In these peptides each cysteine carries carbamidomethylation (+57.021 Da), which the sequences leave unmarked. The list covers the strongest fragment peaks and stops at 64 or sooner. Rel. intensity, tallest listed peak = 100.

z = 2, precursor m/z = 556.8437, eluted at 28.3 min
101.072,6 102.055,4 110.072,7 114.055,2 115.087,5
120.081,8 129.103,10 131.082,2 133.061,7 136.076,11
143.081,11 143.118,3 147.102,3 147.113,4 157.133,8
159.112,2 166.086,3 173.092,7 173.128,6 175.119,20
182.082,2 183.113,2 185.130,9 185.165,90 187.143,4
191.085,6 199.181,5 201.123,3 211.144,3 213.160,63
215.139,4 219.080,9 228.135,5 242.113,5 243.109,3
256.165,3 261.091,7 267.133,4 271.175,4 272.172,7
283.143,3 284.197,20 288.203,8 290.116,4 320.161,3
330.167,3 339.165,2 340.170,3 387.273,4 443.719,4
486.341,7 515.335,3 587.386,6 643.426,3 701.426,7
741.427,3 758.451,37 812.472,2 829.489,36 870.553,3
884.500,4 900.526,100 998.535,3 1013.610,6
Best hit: VLAAGNTVVLR
Confidence: confident
PTMs: none
Elemental formula: C49H89N15O14
Calculated mass: 1111.6713 Da
Precursor mass error: +1.4 ppm
Explained intensity: 72%
Bonds covered: 10 of 10
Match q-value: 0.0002
Neutral mass: 1111.673 Da
Peptide ends: one end was not made by the enzyme
Order not shown by the fragments: none
Marked peaks:
m/z 900.526: y_9
m/z 185.165: a_2
m/z 213.160: b_2
m/z 758.451: y_7
m/z 829.489: y_8
m/z 284.197: b_3
m/z 175.119: y_1
m/z 143.081: internal AA
m/z 185.130: internal LA
m/z 157.133: internal LA-28
m/z 288.203: y_2
m/z 701.426: y_6
m/z 486.341: y_4
m/z 1013.610: y_10
m/z 173.128: internal TV-28
m/z 587.386: y_5
m/z 115.087: internal AA-28
m/z 271.175: y_2-17
m/z 387.273: y_3
m/z 243.109: internal AGN
m/z 741.427: y_7-17
m/z 256.165: internal LAA
m/z 201.123: internal TV
m/z 183.113: internal TV-18

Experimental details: Proteolysis was carried out with trypsin. Fragmentation: HCD; instrument: Q Exactive HF.